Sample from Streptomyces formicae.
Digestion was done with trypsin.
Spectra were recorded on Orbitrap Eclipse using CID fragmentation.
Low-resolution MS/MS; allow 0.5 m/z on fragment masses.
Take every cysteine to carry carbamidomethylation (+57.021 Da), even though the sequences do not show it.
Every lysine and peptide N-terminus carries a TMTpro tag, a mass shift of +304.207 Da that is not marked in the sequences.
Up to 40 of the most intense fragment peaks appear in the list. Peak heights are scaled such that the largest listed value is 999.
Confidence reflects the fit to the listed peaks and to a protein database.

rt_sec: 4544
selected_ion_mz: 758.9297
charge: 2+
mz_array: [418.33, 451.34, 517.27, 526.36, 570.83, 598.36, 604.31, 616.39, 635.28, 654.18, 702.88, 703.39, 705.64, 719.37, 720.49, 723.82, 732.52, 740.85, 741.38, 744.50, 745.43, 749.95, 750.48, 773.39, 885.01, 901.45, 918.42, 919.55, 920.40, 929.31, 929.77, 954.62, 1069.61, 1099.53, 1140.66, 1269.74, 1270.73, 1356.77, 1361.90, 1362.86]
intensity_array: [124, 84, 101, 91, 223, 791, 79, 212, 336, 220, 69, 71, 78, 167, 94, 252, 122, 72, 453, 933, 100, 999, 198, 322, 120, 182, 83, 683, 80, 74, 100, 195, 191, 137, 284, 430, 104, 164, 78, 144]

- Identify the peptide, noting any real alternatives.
  #1 IVVQPLDAEQT (prob. 99%)

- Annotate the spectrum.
  418.33: b1
517.27: b2
598.36: b3-H2O
616.39: b3
744.50: b4
745.43: b4 13C
749.95: precursor-H2O++
773.39: y7
901.45: y8
954.62: b6
1069.61: b7
1099.53: y10
1140.66: b8
1269.74: b9
1270.73: b9 13C